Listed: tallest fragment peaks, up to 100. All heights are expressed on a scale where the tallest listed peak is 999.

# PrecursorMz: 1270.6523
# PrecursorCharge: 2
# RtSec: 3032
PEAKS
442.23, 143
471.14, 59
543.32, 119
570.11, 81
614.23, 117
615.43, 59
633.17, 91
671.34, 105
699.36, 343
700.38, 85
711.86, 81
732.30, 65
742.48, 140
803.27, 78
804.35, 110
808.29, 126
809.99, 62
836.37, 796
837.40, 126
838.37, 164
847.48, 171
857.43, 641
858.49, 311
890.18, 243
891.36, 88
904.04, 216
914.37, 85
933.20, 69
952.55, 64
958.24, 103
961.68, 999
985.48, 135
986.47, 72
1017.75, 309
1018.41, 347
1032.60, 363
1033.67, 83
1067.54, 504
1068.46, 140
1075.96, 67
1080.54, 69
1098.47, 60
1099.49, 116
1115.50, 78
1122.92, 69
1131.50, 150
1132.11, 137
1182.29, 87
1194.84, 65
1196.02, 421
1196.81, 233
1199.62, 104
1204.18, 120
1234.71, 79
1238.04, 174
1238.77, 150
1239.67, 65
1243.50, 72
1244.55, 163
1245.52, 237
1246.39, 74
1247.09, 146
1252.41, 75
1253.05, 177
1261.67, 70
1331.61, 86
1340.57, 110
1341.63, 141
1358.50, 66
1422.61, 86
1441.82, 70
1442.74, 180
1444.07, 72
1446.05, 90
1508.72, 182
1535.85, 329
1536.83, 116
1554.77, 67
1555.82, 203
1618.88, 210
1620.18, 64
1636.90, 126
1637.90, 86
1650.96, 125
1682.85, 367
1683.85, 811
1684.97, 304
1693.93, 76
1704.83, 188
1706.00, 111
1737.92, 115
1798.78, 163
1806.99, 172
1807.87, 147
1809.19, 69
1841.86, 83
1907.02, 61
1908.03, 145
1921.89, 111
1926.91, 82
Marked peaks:
671.34,a4
699.36,b4
700.38,b4 isotope
711.86,b10++
836.37,b5
837.40,b5 isotope
847.48,y7
904.04,b14++
961.68,b15++
1032.60,b7
1033.67,b7 isotope
1067.54,b17++
1099.49,y19++
1115.50,b8-H2O
1196.02,b19++
1234.71,a9
1422.61,b10
1508.72,y13
1535.85,b11
1536.83,b11 isotope
1618.88,b12-H2O
1636.90,b12
1637.90,b12 isotope
1693.93,b13
1704.83,y15
1706.00,y15 isotope
1806.99,b14
1807.87,b14 isotope
1841.86,y16
1921.89,b15
Candidate sequences: {"(+229.16)-LQVEHPVTEC(+57.02)ITGLDLVQEM": "secure"}
Formula: C107[13C]4H183N26[15N]O36S2; Monoisotopic mass: 2539.2865 Da; Mass error: +1.4 ppm; Intensity explained: 40%; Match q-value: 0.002; Species: Homo sapiens; Precursor neutral mass: 2539.290 Da; Cleavage: one end was not made by the enzyme

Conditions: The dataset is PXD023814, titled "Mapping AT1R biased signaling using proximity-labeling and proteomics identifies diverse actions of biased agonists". The sample was taken from Homo sapiens. Recorded for this sample: material: cells (streptavidin-enriched proximity-labeled proteins); genotype: doxycycline-inducible AT1R-APEX overexpression; extract: biotin-streptavidin enrichment; method: TMT multiplexed labeling, Orbitrap. The protein sample was treated with trypsin for digestion. Fragmentation technique: CID. Low-resolution MS/MS; allow 0.5 m/z on fragment masses.